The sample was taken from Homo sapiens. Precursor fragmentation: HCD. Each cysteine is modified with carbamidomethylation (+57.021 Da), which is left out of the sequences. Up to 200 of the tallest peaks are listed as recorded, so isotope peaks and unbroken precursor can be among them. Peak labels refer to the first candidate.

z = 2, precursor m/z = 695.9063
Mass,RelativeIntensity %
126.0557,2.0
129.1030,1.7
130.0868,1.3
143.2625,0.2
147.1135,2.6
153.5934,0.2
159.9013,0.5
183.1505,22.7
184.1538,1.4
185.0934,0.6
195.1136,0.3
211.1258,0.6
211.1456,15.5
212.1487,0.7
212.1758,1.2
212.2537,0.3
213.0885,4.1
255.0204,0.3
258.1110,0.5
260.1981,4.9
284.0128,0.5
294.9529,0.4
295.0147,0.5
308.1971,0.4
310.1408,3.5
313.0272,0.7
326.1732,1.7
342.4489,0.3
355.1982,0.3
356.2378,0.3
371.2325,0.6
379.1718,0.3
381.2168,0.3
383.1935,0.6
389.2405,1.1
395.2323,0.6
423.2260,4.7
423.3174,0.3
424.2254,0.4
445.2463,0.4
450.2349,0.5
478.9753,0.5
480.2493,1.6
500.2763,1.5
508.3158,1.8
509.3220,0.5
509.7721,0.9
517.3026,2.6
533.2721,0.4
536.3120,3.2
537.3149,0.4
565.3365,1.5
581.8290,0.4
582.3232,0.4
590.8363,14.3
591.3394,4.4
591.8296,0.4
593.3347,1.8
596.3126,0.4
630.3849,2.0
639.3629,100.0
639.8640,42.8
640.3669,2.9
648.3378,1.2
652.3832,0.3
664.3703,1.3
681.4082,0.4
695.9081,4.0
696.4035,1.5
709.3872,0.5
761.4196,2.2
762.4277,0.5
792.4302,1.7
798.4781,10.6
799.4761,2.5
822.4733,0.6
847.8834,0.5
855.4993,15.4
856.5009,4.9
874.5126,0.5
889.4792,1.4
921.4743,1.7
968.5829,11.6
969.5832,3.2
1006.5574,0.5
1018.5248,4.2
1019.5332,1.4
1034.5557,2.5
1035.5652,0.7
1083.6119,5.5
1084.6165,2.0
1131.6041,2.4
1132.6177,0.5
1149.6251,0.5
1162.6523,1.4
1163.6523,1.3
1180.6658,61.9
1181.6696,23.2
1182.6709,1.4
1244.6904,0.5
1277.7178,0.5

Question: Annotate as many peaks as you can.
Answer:
y1-H2O: 129.1030
y1-NH3: 130.0868
y1: 147.1135
a2: 183.1505
a2 13C: 184.1538
PD-CO internal: 185.0934
PP internal: 195.1136
b2: 211.1456
b2 13C: 212.1487
PD internal: 213.0885
QE internal: 258.1110
y2: 260.1981
b3: 308.1971
PPD internal: 310.1408
PDL internal: 326.1732
y3-H2O: 371.2325
PDLG internal: 383.1935
y3: 389.2405
a4: 395.2323
b4: 423.2260
b4 13C: 424.2254
PPDLG internal: 480.2493
y4-NH3: 500.2763
a5: 508.3158
a5 13C: 509.3220
y4: 517.3026
b5: 536.3120
b5 13C: 537.3149
a6: 565.3365
y11-H2O^2: 581.8290
y11-NH3^2: 582.3232
y11^2: 590.8363
y11^2 13C: 591.3394
b6: 593.3347
y5: 630.3849
y12^2: 639.3629
y12^2 13C: 639.8640
y12^2 13C2: 640.3669
p^2: 695.9081
p^2 13C: 696.4035
b8: 761.4196
b8 13C: 762.4277
y7: 798.4781
y7 13C: 799.4761
y8: 855.4993
y8 13C: 856.5009
b9: 874.5126
y9: 968.5829
y9 13C: 969.5832
y10: 1083.6119
y10 13C: 1084.6165
b11: 1131.6041
y11-H2O: 1162.6523
y11-H2O 13C: 1163.6523
y11: 1180.6658
y11 13C: 1181.6696
y11 13C2: 1182.6709
b12: 1244.6904
y12: 1277.7178

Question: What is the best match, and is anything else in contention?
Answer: LPPDLGPALQELK
P(correct): 99%